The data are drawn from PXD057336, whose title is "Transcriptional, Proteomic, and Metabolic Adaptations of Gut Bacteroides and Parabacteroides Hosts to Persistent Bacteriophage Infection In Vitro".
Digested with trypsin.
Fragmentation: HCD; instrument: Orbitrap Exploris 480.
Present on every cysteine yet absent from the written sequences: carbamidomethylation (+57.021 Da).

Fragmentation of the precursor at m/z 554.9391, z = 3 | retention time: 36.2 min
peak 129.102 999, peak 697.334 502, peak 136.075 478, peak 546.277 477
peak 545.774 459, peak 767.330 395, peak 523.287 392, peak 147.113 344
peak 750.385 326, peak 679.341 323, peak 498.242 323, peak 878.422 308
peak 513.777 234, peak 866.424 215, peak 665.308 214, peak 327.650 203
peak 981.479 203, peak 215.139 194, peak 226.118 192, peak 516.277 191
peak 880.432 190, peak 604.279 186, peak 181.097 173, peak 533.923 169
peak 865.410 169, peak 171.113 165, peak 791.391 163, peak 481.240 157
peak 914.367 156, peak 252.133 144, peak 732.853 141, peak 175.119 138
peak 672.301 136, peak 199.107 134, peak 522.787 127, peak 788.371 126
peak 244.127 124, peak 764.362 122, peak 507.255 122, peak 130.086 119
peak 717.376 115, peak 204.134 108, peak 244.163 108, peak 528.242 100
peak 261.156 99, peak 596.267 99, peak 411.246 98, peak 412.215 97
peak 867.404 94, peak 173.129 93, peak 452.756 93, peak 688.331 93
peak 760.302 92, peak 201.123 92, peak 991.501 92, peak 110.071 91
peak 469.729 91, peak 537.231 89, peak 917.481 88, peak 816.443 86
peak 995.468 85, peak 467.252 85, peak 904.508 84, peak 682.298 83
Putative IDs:
1. PTAPGTM(+15.99)ISNDTEKGK, very likely, 85%
Modifications: oxidation on M7; Formula: C68H115N19O27S; Precursor error: +1.5 ppm; Explained intensity: 32%; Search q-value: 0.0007; Residues the ladder does not order: P1-T2, P4-M7, N10-K14
Assignments: 129.10 = y1-H2O, 130.09 = y1-NH3, 147.11 = y1, 171.11 = a2, 181.10 = b2-H2O, 199.11 = b2, 204.13 = y2, 226.12 = int APG, 252.13 = b3-H2O, 507.26 = b6-H2O, 672.30 = b7, 688.33 = y13-H2O 2+, 697.33 = y13 2+, 732.85 = y14 2+, 791.39 = y7, 878.42 = y8, 991.50 = y9